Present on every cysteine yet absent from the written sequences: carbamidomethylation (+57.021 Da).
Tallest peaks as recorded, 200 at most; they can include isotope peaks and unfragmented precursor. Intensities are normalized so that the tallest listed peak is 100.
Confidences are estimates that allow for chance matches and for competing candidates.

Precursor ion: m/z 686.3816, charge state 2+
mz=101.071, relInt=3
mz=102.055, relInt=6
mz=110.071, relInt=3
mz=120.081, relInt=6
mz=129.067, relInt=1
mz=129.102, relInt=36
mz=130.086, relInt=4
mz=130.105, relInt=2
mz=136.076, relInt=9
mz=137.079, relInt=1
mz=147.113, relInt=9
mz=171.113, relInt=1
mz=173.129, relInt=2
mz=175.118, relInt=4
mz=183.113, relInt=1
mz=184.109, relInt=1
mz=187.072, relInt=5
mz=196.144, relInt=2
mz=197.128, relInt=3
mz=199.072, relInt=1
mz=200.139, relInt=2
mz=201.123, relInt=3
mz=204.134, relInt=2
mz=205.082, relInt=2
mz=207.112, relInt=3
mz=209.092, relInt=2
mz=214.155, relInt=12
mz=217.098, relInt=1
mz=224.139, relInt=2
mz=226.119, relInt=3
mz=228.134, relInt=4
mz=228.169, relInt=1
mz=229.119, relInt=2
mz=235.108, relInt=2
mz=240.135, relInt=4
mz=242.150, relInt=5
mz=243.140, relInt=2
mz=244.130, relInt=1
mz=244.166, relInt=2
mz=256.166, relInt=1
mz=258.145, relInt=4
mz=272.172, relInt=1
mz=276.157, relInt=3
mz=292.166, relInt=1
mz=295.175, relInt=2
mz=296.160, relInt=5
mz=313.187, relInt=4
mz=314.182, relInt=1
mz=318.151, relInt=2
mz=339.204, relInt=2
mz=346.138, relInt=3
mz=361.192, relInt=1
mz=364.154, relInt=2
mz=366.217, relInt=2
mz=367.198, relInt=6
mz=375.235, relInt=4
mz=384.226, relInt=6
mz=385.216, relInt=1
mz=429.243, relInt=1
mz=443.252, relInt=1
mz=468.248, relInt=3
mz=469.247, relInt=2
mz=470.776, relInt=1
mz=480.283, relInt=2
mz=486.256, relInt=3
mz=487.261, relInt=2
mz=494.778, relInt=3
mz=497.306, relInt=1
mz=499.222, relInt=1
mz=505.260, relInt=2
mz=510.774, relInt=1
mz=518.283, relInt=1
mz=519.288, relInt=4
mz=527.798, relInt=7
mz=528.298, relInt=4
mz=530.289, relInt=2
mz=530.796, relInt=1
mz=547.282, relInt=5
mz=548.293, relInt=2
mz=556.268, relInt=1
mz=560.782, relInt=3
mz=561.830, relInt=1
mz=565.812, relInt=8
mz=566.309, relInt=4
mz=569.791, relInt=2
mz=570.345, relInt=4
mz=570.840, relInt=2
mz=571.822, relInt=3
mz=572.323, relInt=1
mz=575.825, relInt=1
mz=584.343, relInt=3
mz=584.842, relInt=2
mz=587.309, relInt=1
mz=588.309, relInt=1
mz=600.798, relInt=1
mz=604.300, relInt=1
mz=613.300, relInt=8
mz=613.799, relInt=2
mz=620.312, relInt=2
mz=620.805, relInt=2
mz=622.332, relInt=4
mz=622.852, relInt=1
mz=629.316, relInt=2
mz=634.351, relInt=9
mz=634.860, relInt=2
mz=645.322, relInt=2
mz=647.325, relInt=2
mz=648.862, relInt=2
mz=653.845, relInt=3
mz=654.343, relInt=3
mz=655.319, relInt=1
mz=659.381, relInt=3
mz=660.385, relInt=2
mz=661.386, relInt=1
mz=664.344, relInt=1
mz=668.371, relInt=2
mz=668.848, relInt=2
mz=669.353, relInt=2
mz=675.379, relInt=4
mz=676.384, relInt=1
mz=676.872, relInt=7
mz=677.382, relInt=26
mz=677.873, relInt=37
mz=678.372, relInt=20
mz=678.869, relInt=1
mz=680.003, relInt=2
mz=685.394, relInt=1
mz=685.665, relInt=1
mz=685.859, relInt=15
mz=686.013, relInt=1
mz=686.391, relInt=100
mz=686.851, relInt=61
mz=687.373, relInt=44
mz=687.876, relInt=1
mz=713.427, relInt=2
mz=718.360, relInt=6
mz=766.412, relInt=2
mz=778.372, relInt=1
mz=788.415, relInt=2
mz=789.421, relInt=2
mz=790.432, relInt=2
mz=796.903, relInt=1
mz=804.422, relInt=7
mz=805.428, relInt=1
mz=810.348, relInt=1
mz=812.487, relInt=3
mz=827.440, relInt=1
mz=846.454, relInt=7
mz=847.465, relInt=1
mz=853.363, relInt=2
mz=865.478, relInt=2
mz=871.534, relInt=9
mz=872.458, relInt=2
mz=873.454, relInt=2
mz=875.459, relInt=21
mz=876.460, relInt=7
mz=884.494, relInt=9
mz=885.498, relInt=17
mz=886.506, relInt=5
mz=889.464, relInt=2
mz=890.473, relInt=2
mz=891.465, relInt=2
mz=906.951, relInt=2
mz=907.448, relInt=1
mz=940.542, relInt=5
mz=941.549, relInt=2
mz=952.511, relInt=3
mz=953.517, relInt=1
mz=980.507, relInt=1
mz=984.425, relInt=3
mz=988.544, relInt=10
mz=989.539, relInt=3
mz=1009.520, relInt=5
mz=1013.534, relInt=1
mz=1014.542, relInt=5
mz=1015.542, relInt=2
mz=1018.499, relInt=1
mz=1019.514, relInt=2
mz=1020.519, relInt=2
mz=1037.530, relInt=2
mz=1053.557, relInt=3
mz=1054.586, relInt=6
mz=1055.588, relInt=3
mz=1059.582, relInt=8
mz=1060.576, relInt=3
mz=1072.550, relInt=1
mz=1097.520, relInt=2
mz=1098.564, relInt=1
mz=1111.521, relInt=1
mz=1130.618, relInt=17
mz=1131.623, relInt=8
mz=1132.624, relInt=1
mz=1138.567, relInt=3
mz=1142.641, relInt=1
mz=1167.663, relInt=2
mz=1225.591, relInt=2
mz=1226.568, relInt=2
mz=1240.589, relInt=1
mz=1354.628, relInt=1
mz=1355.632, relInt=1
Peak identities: y1 = 175.118; y3 = 375.235; y5 = 547.282; y6 = 675.379; y7 = 804.422; y8 = 875.459; y9 = 988.544; y9^2 = 494.778; y10 = 1059.582; y10^2 = 530.289; y11 = 1130.618; y11^2 = 565.812; b2 = 242.150; b3 = 313.187; b4 = 384.226; b5 = 497.306; b2-18 = 224.139; b3-18 = 295.175; b3-17 = 296.160; b4-18 = 366.217; b4-17 = 367.198; b5-17 = 480.283; b9-17 = 865.478; b10-17 = 980.507; a1 = 101.071; a2 = 214.155; precursor-18^2 = 677.382; precursor-17^2 = 677.873; int(IAA) = 256.166; imm(E) = 102.055; y11^2 iso1 = 566.309; y6 iso1 = 676.384; precursor-17^2 iso1 = 678.372; precursor-17^2 iso2 = 678.869; y7 iso1 = 805.428; y8 iso1 = 876.460; y9 iso1 = 989.539; y11 iso1 = 1131.623; y11 iso2 = 1132.624
First choice: QIAAIAEKGDVTR
Assignment confidence: very strong
Modifications: none; Calculated mass: 1370.7518 Da; Precursor error: -2.3 ppm; Share of listed intensity explained: 28%
Looks chimeric with: FSEYKAEEIEK [z=2] - y1 = 147.113; b2 = 235.108; y2 = 276.157; b3 = 364.154; y4 = 518.283; y5 = 647.325; y6 = 718.360; y7 = 846.454; b8 = 984.425; y8 = 1009.520; b9 = 1097.520; y9 = 1138.567; y10 = 1225.591

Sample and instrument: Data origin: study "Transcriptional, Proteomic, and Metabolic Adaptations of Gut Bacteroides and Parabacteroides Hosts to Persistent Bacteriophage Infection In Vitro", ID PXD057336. Digestion was done with trypsin. The measurements used Orbitrap Exploris 480 as the mass spectrometer and HCD for fragmentation.